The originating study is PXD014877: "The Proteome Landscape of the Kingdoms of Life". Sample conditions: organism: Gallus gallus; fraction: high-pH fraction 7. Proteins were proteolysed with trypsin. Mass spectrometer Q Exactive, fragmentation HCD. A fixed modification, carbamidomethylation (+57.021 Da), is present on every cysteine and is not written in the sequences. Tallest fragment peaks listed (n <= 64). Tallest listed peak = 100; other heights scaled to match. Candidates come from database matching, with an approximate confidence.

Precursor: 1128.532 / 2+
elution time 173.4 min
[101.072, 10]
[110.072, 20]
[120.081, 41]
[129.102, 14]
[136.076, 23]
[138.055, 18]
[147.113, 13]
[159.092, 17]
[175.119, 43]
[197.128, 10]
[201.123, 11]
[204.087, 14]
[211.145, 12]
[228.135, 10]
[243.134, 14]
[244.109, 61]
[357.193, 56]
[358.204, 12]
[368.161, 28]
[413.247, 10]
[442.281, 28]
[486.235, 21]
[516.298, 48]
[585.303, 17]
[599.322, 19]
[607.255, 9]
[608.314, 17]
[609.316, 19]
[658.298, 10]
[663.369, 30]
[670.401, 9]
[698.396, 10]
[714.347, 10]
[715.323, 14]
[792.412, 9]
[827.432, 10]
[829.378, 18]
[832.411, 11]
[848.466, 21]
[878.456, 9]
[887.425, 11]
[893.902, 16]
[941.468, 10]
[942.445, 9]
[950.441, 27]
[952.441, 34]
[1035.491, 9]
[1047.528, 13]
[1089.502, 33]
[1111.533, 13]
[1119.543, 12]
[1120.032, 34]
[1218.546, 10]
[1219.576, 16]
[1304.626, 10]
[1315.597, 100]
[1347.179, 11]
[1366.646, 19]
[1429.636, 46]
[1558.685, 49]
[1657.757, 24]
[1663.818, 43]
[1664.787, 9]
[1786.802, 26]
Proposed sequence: WGIIEVENPEHCEFPMLR (99%)
Modified residues: only the fixed ones | Calculated monoisotopic mass: 2255.0503 Da | Bonds covered: 15 of 17 | Protein's organism: Gallus gallus | Neutral mass: 2255.049 Da | Order not fixed by the main ion series: P15-L17
Peak labels: 110.07: immonium H, 120.08: immonium F, 159.09: immonium W, 175.12: y1, 243.13: IE internal, 244.11: b2, 357.19: b3, 516.30: y4, 599.32: b5, 658.30: y10^2+, 663.37: y5, 698.40: b6, 715.32: y11^2+, 792.41: y6, 827.43: b7, 829.38: y13^2+, 893.90: y14^2+, 941.47: b8, 950.44: y15^2+, 952.44: y7, 1035.49: y17^2+, 1089.50: y8, 1119.54: parent-H2O^2+, 1120.03: parent-NH3^2+, 1218.55: y9, 1304.63: b11, 1315.60: y10, 1429.64: y11, 1558.69: y12, 1657.76: y13, 1786.80: y14